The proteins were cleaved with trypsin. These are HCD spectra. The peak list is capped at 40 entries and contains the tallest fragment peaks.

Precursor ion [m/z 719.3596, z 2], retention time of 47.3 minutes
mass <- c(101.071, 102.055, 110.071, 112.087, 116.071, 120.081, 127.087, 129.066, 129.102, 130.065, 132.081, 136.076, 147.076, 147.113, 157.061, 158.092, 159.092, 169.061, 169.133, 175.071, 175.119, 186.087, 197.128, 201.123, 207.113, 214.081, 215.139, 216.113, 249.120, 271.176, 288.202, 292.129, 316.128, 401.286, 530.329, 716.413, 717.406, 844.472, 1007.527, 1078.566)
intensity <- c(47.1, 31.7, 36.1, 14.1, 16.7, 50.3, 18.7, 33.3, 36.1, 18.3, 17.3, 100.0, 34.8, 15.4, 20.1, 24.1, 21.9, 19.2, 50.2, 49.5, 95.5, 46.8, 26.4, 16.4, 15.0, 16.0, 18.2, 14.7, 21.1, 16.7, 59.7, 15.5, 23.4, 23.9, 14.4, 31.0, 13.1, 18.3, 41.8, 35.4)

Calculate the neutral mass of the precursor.
Evaluating 2 × (m/z − 1.00728) gives 1436.705 Da.

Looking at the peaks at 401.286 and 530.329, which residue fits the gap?
Here the gap is 129.043, a match for glutamate (E) with its residue mass of 129.043.

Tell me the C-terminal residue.
Arginine, i.e. R.

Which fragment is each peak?
y1 +R 175.12
y2 +L 288.20
y3 +I 401.29
y4 +E 530.33
y5 +W 716.41
y6 +Q 844.47
y7 +Y 1007.53
y8 +A 1078.57
b2 +SS 175.07
y1-NH3 158.09
y2-NH3 271.18
b2-H2O 157.06
b3-H2O 214.08
a2 147.08
int(GQ) 186.09
int(YQ) 292.13
int(WE) 316.13
Q immonium 101.07
E immonium 102.06
R-NH3 immonium 112.09
Y immonium 136.08
W immonium 159.09

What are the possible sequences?
SSGQAYQWEILR - confident

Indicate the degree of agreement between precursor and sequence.
The calculated m/z comes out at 719.3597, for an error of -0.1 ppm.

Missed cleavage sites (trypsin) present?
Zero.